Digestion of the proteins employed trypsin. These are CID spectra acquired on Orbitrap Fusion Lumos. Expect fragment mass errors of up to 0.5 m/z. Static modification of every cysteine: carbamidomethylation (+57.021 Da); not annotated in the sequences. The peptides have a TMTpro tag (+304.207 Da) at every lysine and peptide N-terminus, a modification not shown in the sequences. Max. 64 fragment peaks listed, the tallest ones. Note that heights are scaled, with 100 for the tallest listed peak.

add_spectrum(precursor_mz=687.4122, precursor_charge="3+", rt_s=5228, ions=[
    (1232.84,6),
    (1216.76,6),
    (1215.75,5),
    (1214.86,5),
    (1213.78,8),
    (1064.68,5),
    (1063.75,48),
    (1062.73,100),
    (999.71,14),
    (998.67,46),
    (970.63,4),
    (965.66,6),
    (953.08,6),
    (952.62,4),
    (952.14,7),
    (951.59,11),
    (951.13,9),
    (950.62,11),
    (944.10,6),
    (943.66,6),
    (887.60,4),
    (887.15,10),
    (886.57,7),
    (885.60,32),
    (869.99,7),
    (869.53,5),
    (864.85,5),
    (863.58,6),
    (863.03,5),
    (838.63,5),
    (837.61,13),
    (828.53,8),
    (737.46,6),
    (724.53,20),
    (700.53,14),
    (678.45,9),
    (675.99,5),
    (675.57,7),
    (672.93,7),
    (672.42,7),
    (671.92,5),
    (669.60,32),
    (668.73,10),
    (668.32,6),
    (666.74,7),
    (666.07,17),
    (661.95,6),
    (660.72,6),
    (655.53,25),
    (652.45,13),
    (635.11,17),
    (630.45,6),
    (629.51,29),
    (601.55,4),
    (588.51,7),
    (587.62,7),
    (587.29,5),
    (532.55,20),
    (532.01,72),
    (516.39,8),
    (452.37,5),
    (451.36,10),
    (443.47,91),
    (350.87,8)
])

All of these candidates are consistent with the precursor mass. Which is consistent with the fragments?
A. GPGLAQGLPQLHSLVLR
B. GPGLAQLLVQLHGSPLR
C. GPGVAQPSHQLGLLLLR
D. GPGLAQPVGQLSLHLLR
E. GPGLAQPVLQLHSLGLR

Answer: A (GPGLAQGLPQLHSLVLR). Matching the b and y ions to the spectrum gives 17 for A, 9 for B, 6 for C, 7 for D and 7 for E.

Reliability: almost certain, 99%
Fragment ions: 724.53 y6; 837.61 y7; 965.66 y8; 1062.73 y9; 532.01 y9 2+; 1232.84 y11; 516.39 b3; 629.51 b4; 700.53 b5; 828.53 b6; 885.60 b7; 443.47 b7 2+; 998.67 b8; 668.73 b11 2+; 737.46 b12 2+; 887.15 b15 2+; 943.66 b16 2+; 630.45 b4 iso1; 838.63 y7 iso1; 886.57 b7 iso1; 999.71 b8 iso1; 1063.75 y9 iso1